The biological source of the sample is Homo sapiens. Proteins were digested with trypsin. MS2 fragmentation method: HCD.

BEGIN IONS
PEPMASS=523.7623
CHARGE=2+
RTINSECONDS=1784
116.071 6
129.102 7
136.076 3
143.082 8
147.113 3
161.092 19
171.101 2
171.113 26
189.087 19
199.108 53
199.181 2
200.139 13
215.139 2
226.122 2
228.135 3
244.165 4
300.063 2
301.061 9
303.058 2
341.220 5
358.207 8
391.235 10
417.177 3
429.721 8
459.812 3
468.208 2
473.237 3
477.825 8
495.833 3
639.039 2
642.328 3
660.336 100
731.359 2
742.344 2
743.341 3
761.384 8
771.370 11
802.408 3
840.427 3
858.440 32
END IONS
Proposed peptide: TSPTPGDFPK
P(correct): 99%
Elemental formula: C47H71N11O16 | Theoretical neutral mass: 1045.5080 Da | Precursor error: +1.9 ppm | Bonds covered: 7 of 9 | Protein's organism: Homo sapiens | Measured neutral mass: 1045.510 Da | Residues whose order the peaks leave open: P5-D7
Annotated peaks: 147.113 [y1], 244.165 [y2], 391.235 [y3], 660.336 [y6], 761.384 [y7], 858.440 [y8], 429.721 [y8^2+], 473.237 [y9^2+], 189.087 [b2], 129.102 [y1-18], 642.328 [y6-18], 840.427 [y8-18], 161.092 [a2], 171.113 [PT-28 internal], 199.108 [PT internal], 417.177 [PGDF internal], 468.208 [PTPGD internal]